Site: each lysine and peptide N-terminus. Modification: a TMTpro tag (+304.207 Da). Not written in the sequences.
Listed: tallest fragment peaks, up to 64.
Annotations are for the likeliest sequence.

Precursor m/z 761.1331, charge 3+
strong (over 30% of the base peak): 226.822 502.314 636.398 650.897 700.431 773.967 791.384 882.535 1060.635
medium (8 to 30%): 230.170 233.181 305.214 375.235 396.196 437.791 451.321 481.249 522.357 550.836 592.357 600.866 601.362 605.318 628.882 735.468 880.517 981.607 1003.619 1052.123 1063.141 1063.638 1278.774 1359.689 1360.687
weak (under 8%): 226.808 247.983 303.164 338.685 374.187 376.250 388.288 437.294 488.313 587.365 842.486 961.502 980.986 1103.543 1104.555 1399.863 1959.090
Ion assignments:
tag ion: 305.214
b2++: 437.791
y1: 451.321
b3++: 502.314
y2: 522.357
b4++: 550.836
b5-H2O++: 592.357
b5++: 601.362
y3: 636.398
b6++: 650.897
b7++: 700.431
y4: 735.468
b8++: 773.967
b10++: 880.517
y5: 882.535
y6: 981.607
b3: 1003.619
y7-NH3: 1063.638
y9: 1278.774
b7: 1399.863
Peptide candidates:
1. KHEPTVVFVNAK, 0.99
PTMs: only the fixed ones
Chemical formula: C87[13C]21H176N20[15N]6O26
Calculated monoisotopic mass: 2280.3776 Da
Error: -0.0 ppm
Matched intensity: 55%
Bond coverage: 10 of 11
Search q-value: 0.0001
Source protein: Aspartate 1-decarboxylase (panD, Q6MHH9)
Location: 98-109
Protein's organism: Bdellovibrio bacteriovorus

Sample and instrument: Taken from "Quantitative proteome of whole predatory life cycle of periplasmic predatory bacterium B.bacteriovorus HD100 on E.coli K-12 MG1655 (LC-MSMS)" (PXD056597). The material is from Bdellovibrio bacteriovorus HD100. Digested with trypsin. The mass spectrometer used for acquisition was Orbitrap Fusion Lumos.